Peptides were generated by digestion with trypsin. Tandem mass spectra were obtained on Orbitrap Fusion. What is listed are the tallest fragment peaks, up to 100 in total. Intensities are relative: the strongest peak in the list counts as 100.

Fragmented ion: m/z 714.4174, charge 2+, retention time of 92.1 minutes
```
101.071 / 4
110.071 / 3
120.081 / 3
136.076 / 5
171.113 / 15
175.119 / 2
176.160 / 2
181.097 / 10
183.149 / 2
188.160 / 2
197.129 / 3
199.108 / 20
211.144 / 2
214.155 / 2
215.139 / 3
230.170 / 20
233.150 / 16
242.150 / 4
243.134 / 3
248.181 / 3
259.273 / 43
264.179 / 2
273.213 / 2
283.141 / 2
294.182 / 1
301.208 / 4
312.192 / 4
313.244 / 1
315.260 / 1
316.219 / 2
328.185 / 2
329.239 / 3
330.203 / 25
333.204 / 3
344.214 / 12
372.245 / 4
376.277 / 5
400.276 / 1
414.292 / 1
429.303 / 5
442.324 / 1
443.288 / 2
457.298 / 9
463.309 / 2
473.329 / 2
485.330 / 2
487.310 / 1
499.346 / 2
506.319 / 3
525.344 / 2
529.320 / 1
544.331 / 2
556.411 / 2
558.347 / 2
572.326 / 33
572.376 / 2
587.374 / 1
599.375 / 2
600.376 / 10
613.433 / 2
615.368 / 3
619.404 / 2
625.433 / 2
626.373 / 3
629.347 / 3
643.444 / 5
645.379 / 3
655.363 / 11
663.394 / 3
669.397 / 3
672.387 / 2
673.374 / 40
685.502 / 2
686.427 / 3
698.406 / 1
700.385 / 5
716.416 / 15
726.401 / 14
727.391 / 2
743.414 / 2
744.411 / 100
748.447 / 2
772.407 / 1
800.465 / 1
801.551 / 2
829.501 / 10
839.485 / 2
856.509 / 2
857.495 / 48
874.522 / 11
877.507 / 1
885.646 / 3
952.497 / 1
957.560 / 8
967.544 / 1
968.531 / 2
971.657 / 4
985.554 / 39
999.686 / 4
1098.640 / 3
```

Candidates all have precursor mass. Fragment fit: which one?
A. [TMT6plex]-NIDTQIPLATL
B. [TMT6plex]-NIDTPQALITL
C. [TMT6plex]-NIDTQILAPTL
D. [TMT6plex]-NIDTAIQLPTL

Answer: D

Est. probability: 0.99
Labelled peaks: 101.071 [imm(Q)] | 171.113 [PT-28 internal] | 181.097 [PT-18 internal] | 183.149 [LP-28 internal] | 199.108 [PT internal] | 211.144 [LP internal] | 214.155 [IQ-28 internal] | 215.139 [y2-18] | 230.170 [intact tag] | 233.150 [y2] | 242.150 [IQ internal] | 312.192 [y3-18] | 316.219 [a1] | 330.203 [y3] | 344.214 [b1] | 429.303 [a2] | 443.288 [y4] | 457.298 [b2] | 544.331 [a3] | 572.326 [b3] | 645.379 [a4] | 655.363 [b4-18] | 673.374 [b4] | 716.416 [a5] | 726.401 [b5-18] | 727.391 [b5-17] | 744.411 [b5] | 829.501 [a6] | 839.485 [b6-18] | 856.509 [y8] | 857.495 [b6] | 957.560 [a7] | 967.544 [b7-18] | 968.531 [b7-17] | 985.554 [b7] | 1098.640 [b8]